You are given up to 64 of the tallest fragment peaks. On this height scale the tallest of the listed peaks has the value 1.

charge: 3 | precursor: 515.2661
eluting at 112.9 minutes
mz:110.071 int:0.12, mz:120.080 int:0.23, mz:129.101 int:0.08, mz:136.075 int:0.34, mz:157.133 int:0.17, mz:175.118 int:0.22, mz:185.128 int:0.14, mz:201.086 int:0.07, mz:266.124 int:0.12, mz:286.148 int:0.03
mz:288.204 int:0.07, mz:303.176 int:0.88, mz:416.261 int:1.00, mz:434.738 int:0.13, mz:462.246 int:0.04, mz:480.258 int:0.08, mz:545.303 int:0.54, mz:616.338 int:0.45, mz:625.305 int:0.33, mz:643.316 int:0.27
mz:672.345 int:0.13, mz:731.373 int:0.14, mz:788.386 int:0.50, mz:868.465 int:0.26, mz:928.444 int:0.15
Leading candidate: AGHLTYLGDAEIGAR (prob. 99%)
Modifications: none
Elemental formula: C67H106N20O22
Precursor error: -1.7 ppm
Share of listed intensity explained: 81%
Cleavages seen: 10 of 14
Protein: Bifunctional protein GlmU (glmU, Q88BX6)
Position in protein: 358-372
Neutral mass: 1542.776 Da
Residues whose order the peaks leave open: A1-H3, L4-T5, G13-A14
Peak labels: 175.118 is y(1); 303.176 is y(3); 416.261 is y(4); 545.303 is y(5); 616.338 is y(6); 731.373 is y(7); 788.386 is y(8); 266.124 is b(3); 480.258 is b(5); 643.316 is b(6); 928.444 is b(9); 286.148 is y(3)-17; 462.246 is b(5)-18; 625.305 is b(6)-18; 201.086 is AE internal; 110.071 is immonium H; 136.075 is immonium Y

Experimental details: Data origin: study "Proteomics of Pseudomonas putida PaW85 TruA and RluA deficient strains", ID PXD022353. The material is from Pseudomonas putida KT2440. The sample: strain: PaW85 (KT2440 isogenic); material: whole cells; genotype: rluA deletion; medium: M9 glucose + casamino acids; time: mid-log phase. Proteins were subjected to digestion with trypsin. The spectra were recorded on LTQ Orbitrap XL.